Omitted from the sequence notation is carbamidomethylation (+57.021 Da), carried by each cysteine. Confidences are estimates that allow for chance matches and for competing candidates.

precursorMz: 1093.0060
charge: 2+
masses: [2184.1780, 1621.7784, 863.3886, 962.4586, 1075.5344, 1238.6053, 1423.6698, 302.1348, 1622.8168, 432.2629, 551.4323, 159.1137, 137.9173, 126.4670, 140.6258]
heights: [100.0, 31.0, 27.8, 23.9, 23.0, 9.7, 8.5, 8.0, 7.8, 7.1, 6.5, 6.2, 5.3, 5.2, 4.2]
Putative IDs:
* SVDFDPTGQYIVSGGDDGTVR [0.90]
PTMs: none | Molecular formula: C93H141N25O36 | Precursor mass error: +0.2 ppm | Explained intensity: 53% | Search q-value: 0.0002 | Source protein: Ribosome biogenesis protein BOP1 homolog (LOC113506586, A0A7E5WWI9) | Position in protein: 492-512 | Protein's organism: Trichoplusia ni
Marked peaks:
- 159.1137: a2
- 302.1348: b3
- 432.2629: y4
- 863.3886: y9
- 962.4586: y10
- 1075.5344: y11
- 1238.6053: y12
- 1423.6698: y14
- 1621.7784: y16

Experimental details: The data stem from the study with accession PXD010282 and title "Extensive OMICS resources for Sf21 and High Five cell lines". The study covers Spodoptera frugiperda and Trichoplusia ni. Sample details: strain: High Five; material: cells; extract: tryptic peptides, high pH reversed-phase prefractionated; method: MaxQuant Andromeda peak list, HCD FTMS. Digestion of the proteins employed trypsin. Processing: isotope clusters collapsed and converted to charge 1; other peaks left as measured.